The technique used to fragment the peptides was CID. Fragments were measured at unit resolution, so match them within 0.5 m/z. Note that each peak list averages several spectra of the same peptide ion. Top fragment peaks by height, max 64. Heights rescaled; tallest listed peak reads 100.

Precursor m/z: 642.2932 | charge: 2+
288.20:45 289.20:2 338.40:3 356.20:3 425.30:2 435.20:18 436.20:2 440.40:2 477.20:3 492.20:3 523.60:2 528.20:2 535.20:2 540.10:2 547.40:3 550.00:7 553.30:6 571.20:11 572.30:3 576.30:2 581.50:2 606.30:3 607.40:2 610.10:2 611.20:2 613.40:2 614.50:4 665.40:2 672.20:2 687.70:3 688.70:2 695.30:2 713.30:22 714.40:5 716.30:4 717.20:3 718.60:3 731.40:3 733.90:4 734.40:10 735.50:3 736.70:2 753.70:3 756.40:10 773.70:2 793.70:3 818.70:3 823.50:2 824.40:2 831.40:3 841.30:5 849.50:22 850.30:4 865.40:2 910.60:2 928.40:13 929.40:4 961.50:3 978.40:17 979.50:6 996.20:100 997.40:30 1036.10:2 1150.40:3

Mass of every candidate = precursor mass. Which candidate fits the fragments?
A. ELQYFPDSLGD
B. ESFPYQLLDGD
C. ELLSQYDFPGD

Answer: C
A count of matched b and y ions gives 1 for A, 4 for B and 12 for C.

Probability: 99%
Annotated peaks:
288.20 → y3
356.20 → b3
425.30 → b4-H2O
435.20 → y4
436.20 → y4+i
553.30 → b5-H2O
571.20 → b5
572.30 → b5+i
695.30 → y6-H2O
713.30 → y6
714.40 → y6+i
716.30 → b6-H2O
734.40 → b6
735.50 → b6+i
831.40 → b7-H2O
841.30 → y7
849.50 → b7
928.40 → y8
929.40 → y8+i
978.40 → b8-H2O
996.20 → b8
1150.40 → b10